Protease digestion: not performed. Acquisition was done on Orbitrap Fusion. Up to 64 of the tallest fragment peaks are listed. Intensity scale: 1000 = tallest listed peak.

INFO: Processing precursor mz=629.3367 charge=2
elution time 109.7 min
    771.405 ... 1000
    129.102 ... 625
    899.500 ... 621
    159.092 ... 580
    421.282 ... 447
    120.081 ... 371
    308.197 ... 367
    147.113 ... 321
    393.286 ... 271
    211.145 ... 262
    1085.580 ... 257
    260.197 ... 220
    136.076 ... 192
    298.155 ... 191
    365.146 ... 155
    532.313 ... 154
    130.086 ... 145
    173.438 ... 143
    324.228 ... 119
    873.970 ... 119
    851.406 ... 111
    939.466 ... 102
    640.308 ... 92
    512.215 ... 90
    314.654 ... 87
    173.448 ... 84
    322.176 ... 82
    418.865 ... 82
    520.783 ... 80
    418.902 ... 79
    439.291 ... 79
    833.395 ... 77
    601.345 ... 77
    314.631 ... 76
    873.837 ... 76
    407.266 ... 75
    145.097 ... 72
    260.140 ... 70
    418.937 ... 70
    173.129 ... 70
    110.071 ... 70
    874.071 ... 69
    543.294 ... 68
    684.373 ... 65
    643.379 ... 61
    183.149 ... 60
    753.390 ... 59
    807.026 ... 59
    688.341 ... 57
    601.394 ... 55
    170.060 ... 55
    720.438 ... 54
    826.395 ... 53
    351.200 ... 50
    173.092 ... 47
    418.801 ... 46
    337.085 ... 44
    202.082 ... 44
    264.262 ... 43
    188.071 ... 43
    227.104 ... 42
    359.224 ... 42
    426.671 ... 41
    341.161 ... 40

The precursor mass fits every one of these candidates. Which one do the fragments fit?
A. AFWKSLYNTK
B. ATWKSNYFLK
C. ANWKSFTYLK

Answer: B
Matching b and y ions: 1 for A, 11 for B and 2 for C.

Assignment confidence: 99%
Explained peaks:
immonium F: 120.081
y1-H2O: 129.102
y1-NH3: 130.086
immonium Y: 136.076
a2: 145.097
y1: 147.113
immonium W: 159.092
b2: 173.092
SN internal: 202.082
y2: 260.197
b3-H2O: 341.161
SNY internal: 365.146
y3: 407.266
SNYF internal: 512.215
y8^2+: 543.294
y5: 684.373
b6: 688.341
y6-H2O: 753.390
y6: 771.405
b7-H2O: 833.395
b7: 851.406
y7: 899.500
y8: 1085.580